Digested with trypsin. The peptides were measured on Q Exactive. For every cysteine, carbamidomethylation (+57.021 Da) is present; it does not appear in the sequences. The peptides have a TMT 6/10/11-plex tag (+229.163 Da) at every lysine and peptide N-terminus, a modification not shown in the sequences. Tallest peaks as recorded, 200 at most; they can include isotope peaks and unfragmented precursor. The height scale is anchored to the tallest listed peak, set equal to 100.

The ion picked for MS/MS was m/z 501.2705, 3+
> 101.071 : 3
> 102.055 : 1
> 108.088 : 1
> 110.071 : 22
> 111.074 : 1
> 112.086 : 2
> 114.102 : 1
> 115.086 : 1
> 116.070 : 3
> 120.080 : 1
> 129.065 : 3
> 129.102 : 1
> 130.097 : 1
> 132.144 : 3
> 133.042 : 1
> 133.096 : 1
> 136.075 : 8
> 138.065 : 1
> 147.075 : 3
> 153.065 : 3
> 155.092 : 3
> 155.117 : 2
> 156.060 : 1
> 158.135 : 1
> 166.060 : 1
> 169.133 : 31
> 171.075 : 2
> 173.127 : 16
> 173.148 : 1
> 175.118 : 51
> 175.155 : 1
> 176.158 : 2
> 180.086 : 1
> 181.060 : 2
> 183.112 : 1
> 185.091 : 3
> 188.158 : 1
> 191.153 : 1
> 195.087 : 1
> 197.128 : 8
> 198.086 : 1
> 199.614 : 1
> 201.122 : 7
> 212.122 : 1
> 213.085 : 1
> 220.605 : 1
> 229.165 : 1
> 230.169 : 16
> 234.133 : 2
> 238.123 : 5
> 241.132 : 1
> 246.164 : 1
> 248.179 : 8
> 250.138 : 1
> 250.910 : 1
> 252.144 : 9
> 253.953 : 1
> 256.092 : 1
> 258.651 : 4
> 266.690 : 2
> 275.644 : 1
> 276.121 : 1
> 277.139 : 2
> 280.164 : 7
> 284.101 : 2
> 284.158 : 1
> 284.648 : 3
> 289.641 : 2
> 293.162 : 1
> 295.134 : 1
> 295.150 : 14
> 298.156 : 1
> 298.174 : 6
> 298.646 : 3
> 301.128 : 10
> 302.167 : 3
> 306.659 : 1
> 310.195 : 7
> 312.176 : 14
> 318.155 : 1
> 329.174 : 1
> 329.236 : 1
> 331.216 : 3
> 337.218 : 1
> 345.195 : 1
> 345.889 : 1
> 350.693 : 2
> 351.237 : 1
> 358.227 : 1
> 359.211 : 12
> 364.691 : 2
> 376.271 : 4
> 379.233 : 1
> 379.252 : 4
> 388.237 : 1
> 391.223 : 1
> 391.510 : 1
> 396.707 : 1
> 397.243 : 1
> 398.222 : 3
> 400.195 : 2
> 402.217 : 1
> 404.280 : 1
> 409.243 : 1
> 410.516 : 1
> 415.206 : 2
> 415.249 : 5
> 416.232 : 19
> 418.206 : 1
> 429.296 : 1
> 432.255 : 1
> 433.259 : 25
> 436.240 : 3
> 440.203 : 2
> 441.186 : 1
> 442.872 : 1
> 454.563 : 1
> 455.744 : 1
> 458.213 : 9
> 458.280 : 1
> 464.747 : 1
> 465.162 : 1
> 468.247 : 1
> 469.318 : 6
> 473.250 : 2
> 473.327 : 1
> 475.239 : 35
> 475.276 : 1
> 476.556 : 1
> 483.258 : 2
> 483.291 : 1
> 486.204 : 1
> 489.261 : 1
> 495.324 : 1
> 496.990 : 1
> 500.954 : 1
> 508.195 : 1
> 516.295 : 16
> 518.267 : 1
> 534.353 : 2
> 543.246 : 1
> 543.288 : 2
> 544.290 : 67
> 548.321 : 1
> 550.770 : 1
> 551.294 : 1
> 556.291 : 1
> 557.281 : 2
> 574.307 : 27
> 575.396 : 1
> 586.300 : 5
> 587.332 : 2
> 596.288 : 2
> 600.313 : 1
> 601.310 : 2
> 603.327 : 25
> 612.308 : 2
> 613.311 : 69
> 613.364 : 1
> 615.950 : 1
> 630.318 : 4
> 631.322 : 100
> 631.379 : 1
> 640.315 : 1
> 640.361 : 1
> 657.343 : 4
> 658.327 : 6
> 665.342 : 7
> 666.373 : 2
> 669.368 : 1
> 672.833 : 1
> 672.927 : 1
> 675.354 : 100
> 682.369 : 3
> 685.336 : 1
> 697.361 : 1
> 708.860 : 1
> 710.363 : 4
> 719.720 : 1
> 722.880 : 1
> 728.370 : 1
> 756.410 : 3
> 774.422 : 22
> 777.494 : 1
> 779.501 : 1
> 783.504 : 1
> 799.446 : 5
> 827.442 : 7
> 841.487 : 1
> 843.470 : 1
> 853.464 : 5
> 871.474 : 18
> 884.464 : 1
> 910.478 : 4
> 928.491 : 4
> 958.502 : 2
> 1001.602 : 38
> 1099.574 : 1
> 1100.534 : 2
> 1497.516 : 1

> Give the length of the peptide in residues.
Number of residues: 11.

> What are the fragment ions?
175.118 -> y1, 312.176 -> y2, 475.239 -> y3, 238.123 -> y3++, 574.307 -> y4, 675.354 -> y5, 774.422 -> y6, 871.474 -> y7, 436.240 -> y7++, 958.502 -> y8, 359.211 -> b1, 416.232 -> b2, 544.290 -> b3, 631.322 -> b4, 728.370 -> b5, 827.442 -> b6, 928.491 -> b7, 295.150 -> y2-NH3, 458.213 -> y3-NH3, 557.281 -> y4-NH3, 657.343 -> y5-H2O, 658.327 -> y5-NH3, 329.174 -> y5-H2O++, 756.410 -> y6-H2O, 853.464 -> y7-H2O, 398.222 -> b2-H2O, 613.311 -> b4-H2O, 710.363 -> b5-H2O, 910.478 -> b7-H2O, 331.216 -> a1, 388.237 -> a2, 516.295 -> a3, 603.327 -> a4, 799.446 -> a6, 169.133 -> PV-CO internal, 173.127 -> VT-CO internal, 183.112 -> VT-H2O internal, 185.091 -> SP internal, 197.128 -> PV internal, 201.122 -> VT internal, 280.164 -> PVT-H2O internal, 284.158 -> SPV internal, 298.174 -> PVT internal, 301.128 -> YH internal, 397.243 -> PVTV internal, 400.195 -> VYH internal, 697.361 -> PVTVYH internal, 101.071 -> imm Q, 102.055 -> imm E, 110.071 -> imm H, 112.086 -> imm R-NH3, 136.075 -> imm Y, 230.169 -> tag ion, 111.074 -> imm H M+1

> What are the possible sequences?
1) EGQSPVTVYHR | 99%

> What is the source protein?
Ubiquitin conjugation factor E4 A (NEMVEDRAFT_v1g240861, A7RUX2), residues 634 to 644.

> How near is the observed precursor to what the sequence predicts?
From the calculated m/z, 501.2702, an error of +0.6 ppm follows.

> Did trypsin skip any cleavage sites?
There are none.

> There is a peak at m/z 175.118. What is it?
m/z 175.118 corresponds to y1, i.e. the last residue (R), charge 1+.